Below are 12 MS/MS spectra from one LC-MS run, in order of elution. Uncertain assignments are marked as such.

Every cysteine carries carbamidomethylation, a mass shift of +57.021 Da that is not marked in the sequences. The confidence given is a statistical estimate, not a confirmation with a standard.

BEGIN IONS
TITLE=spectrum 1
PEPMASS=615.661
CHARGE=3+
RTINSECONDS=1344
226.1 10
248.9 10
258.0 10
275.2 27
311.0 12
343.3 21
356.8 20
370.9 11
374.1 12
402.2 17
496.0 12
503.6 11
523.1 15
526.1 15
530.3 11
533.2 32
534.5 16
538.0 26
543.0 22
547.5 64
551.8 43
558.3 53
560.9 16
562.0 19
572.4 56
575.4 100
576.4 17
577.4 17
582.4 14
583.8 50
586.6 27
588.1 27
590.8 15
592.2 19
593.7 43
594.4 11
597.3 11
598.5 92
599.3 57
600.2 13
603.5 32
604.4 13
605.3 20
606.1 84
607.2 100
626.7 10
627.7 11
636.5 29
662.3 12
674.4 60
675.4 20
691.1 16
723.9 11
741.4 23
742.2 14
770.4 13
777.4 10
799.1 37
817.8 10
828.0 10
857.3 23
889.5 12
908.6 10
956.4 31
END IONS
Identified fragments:
343.3	y3+
575.4	y5+
674.4	y6+
534.5	y9++
598.5	y10++
691.1	y12++
741.4	y13++
799.1	y14++
533.2	y14+++
586.6	b10++
576.4	y5+ isotope
675.4	y6+ isotope
Ranking:
1. FTDTKGKQQHVTMPAR - 99%
Molecular formula: C79H129N25O24S

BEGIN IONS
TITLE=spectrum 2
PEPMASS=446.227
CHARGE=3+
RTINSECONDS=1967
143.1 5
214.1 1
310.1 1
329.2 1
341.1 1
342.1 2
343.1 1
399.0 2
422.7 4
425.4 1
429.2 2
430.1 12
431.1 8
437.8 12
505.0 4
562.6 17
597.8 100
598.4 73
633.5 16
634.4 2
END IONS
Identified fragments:
505.0	y8++
562.6	y9++
597.8	y10++
399.0	y10+++
633.5	y11++
422.7	y11+++
143.1	b2+
Ranking:
1. AAADDNFESLRK - 90%
Molecular formula: C56H89N17O21

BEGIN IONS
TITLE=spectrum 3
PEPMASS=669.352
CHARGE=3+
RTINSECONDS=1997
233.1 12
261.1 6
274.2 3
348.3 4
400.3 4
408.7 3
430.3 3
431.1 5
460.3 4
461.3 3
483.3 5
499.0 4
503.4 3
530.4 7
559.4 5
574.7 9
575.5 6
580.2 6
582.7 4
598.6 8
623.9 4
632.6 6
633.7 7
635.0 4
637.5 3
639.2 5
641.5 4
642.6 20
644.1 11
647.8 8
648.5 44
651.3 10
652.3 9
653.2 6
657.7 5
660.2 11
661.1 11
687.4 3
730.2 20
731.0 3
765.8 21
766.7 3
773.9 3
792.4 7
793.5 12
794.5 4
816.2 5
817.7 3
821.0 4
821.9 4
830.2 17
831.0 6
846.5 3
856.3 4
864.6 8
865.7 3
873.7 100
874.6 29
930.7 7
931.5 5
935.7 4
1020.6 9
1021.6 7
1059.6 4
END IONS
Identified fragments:
460.3	y4+
559.4	y5+
687.4	y6+
1059.6	y10+
644.1	y12++
730.2	y14++
765.8	y15++
873.7	y17++
261.1	b2+
348.3	b3+
660.2	b13++
773.9	b15++
651.3	b13-H2O++
233.1	a2+
830.2	y16++ or b8-H2O+
Ranking:
1. M(ox)ISEAGDKVGADEKVAIEK - 99%
Molecular formula: C84H144N22O32S

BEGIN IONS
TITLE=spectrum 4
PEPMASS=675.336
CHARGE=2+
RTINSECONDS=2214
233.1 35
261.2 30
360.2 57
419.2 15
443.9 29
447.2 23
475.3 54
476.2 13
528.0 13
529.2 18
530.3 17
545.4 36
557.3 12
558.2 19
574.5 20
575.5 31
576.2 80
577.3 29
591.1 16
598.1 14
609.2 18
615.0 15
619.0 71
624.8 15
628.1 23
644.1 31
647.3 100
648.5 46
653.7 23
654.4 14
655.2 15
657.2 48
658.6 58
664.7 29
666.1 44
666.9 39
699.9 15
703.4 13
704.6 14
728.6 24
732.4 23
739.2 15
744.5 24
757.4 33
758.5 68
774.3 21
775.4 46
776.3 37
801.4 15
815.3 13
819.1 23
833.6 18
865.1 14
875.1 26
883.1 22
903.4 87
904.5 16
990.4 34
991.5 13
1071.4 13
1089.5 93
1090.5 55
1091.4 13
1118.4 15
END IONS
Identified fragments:
360.2	y3+
475.3	y4+
576.2	y5+
647.3	y6+
775.4	y7+
903.4	y8+
1089.5	y10+
545.4	y10++
619.0	y11++
261.2	b2+
447.2	b4+
703.4	b6+
774.3	b7+
990.4	b9+
1118.4	b10+
557.3	b5-H2O+
233.1	a2+
419.2	a4+
558.2	b5-NH3+ or y5-H2O+
666.1	parent-H2O++
476.2	y4+ isotope
577.3	y5+ isotope
648.5	y6+ isotope
904.5	y8+ isotope
991.5	b9+ isotope
1090.5	y10+ isotope
Ranking:
1. LFGEQQATDQGR - 99%
Molecular formula: C56H88N18O21

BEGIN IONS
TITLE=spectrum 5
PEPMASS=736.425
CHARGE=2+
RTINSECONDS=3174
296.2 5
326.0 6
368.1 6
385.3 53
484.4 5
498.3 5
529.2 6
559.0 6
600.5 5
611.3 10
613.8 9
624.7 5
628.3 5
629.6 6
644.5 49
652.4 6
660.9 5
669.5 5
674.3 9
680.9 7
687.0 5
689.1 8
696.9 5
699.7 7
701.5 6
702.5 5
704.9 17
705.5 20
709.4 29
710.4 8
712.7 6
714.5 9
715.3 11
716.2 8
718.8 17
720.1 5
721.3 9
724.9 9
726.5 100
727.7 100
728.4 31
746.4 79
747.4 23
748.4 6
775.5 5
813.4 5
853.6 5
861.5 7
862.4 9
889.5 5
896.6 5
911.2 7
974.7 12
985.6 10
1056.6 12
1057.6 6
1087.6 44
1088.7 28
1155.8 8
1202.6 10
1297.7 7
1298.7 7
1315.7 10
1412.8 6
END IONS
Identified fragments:
746.4	y8+
861.5	y9+
974.7	y10+
1087.6	y11+
1202.6	y12+
1315.7	y13+
385.3	b3+
498.3	b4+
611.3	b5+
726.5	b6+
813.4	b7+
985.6	b9+
1056.6	b10+
1155.8	b11+
613.8	b12++
368.1	b3-NH3+
709.4	b6-NH3+
896.6	b8-H2O+
727.7	parent-H2O++
710.4	b6-NH3+ isotope
747.4	y8+ isotope
1057.6	b10+ isotope
1088.7	y11+ isotope
Ranking:
1. RLDILDSTAAVAAR - 99%
Molecular formula: C62H110N20O21

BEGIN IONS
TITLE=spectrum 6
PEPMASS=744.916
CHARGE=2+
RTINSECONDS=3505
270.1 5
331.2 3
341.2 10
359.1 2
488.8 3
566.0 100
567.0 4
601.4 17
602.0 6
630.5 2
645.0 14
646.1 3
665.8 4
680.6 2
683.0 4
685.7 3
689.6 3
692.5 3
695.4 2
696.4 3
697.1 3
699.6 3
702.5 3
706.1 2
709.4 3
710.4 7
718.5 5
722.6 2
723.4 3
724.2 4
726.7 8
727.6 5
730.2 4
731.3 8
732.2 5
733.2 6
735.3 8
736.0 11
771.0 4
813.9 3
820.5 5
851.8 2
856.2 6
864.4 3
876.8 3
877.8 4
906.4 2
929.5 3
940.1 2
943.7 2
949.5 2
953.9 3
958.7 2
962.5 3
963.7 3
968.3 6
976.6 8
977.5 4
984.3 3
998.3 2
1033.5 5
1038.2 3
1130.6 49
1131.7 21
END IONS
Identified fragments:
976.6	y9+
1033.5	y10+
1130.6	y11+
566.0	y11++
601.4	y12++
645.0	y13++
359.1	b4+
270.1	b3-H2O+
341.2	b4-H2O+
736.0	parent-H2O++
977.5	y9+ isotope
1131.7	y11+ isotope
Ranking:
1. SISAPGPGNYLTLAK - 90%
Molecular formula: C67H109N17O21

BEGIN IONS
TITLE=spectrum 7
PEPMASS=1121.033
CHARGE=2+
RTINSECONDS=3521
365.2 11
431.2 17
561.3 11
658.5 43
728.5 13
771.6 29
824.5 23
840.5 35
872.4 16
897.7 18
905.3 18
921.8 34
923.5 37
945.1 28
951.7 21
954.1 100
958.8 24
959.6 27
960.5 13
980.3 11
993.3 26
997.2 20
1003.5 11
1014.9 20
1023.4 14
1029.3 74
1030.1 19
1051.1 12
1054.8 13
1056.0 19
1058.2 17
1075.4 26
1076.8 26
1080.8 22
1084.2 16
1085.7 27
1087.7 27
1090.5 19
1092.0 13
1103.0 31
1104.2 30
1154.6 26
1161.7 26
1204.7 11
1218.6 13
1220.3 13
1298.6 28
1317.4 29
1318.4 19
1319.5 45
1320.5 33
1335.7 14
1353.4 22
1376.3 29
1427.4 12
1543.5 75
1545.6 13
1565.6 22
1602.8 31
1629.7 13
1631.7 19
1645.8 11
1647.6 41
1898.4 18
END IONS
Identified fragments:
431.2	y3+
658.5	y6+
771.6	y7+
872.4	y8+
1003.5	y9+
1090.5	y10+
1161.7	y11+
Ranking:
1. LTGACTGCQMASMTLGGIQQR - 90%
Molecular formula: C88H153N29O31S4

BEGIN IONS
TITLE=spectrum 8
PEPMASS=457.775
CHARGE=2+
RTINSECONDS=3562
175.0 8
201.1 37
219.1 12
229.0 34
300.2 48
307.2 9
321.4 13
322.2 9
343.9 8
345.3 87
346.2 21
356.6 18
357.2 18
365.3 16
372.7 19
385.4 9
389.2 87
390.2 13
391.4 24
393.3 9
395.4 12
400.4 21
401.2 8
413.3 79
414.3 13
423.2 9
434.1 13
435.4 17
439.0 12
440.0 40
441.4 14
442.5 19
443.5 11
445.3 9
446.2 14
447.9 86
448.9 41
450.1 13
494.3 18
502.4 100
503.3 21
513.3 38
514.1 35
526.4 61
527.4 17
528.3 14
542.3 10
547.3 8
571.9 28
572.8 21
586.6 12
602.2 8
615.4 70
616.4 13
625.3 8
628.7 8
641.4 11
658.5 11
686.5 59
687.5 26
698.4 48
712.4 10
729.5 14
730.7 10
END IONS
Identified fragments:
389.2	y3+
502.4	y4+
615.4	y5+
686.5	y6+
343.9	y6++
400.4	y7++
229.0	b2+
300.2	b3+
413.3	b4+
526.4	b5+
625.3	b6+
201.1	a2+
390.2	y3+ isotope
414.3	b4+ isotope
503.3	y4+ isotope
527.4	b5+ isotope
616.4	y5+ isotope
687.5	y6+ isotope
Ranking:
1. DLALIVDR - 75%
2. DLALLVDR - 20%
Mass alone cannot separate the I and L versions.

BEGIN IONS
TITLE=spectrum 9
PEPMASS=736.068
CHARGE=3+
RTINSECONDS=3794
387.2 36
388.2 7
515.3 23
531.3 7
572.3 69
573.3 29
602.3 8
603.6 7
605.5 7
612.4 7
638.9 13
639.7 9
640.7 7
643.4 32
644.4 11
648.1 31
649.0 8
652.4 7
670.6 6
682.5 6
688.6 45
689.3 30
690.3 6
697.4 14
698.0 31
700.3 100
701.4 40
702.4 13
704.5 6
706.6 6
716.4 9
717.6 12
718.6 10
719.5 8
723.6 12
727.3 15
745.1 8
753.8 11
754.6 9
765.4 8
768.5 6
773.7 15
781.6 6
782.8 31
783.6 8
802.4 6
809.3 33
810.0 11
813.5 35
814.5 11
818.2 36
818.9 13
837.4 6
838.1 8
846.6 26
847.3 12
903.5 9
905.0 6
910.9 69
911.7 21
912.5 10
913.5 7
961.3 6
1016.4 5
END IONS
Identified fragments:
387.2	y3+
515.3	y4+
572.3	y5+
643.4	y6+
700.3	y7+
813.5	y8+
961.3	y19++
612.4	b12++
648.1	b13++
697.4	b14++
782.8	b16++
818.2	b17++
846.6	b18++
910.9	b19++
903.5	y18-H2O++
638.9	b13-H2O++
688.6	b14-H2O++
773.7	b16-H2O++
388.2	y3+ isotope
573.3	y5+ isotope
644.4	y6+ isotope
701.4	y7+ isotope
814.5	y8+ isotope
Ranking:
1. ATIPELHGAYGLAVIGAGQPDR - 90%
Molecular formula: C98H156N28O30

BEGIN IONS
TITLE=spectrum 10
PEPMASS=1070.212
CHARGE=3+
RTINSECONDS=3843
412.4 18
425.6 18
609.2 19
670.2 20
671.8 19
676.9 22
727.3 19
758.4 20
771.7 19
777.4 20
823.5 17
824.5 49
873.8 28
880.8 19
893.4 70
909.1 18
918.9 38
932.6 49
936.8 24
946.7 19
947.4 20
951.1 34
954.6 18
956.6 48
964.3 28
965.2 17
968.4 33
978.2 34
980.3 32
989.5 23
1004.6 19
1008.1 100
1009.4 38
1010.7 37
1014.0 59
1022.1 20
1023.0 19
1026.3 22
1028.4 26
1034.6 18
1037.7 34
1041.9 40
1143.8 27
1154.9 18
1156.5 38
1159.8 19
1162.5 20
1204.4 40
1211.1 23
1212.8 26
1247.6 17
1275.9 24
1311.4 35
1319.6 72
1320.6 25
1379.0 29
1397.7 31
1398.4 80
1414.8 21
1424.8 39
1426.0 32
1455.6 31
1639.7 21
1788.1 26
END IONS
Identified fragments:
951.1	y8+
1008.1	y9+
893.4	y15++
1319.6	y23++
1397.7	y25++
1311.4	b13+
Ranking:
1. STLLGVAQENGIKIPFECQDGKCGSCLVK - 90%
Molecular formula: C136H226N38O45S3

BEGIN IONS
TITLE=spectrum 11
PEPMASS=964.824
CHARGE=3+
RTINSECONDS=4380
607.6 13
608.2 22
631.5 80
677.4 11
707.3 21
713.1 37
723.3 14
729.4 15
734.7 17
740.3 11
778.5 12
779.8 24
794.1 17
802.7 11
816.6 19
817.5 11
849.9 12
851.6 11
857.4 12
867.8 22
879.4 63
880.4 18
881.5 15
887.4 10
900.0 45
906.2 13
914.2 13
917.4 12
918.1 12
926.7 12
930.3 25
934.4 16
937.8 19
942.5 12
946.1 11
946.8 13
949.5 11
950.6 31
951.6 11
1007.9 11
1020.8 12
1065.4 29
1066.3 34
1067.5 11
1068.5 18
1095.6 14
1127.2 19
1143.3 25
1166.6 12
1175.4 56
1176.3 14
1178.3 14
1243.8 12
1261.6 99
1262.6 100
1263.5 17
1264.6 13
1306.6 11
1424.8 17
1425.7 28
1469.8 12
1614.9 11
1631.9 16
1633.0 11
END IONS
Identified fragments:
608.2	y5+
707.3	y6+
879.4	y8+
950.6	y9+
1065.4	y10+
1261.6	y12+
631.5	y12++
713.1	y13++
1175.4	y21++
926.7	y25+++
740.3	b7+
1095.6	b10+
1631.9	b14+
816.6	b14++
1143.3	b21++
949.5	b9-H2O+
880.4	y8+ isotope
951.6	y9+ isotope
1633.0	b14+ isotope
Ranking:
1. DLSNNPVLNKPLYYPVDAGDVDNFGR - 90%
Molecular formula: C129H194N34O42

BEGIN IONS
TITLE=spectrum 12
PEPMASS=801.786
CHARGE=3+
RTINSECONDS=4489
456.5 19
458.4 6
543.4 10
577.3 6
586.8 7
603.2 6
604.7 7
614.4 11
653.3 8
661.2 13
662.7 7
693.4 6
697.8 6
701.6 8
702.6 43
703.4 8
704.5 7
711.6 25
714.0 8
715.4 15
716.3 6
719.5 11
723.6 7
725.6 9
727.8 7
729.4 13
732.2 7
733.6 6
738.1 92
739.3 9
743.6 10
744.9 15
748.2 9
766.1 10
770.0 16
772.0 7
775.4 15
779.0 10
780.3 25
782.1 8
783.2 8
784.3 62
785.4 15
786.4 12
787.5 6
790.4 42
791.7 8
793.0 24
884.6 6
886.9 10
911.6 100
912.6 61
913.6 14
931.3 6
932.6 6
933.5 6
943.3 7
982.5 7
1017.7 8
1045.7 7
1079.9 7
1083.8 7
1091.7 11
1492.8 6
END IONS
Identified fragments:
458.4	y4+
614.4	y6+
701.6	y7+
911.6	y9+
456.5	y9++
982.5	y10+
1083.8	y11+
780.3	y15++
931.3	y18++
543.4	b5+
743.6	b7+
661.2	b12++
711.6	b13++
1492.8	b14+
725.6	b7-H2O+
702.6	b13-H2O++
738.1	b14-H2O++
912.6	y9+ isotope
Ranking:
1. VESNLSLTEYALTAPISGVVLAR - 90%
Molecular formula: C107H179N27O35

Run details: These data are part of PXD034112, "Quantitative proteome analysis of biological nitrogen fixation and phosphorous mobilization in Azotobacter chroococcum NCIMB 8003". The sample: organism: Azotobacter chroococcum; strain: NCIMB 8003; material: cells. Enzyme used for proteolysis: trypsin. Instrument and fragmentation method: Orbitrap Fusion, CID. The fragment scans are low resolution (about ±0.5 m/z).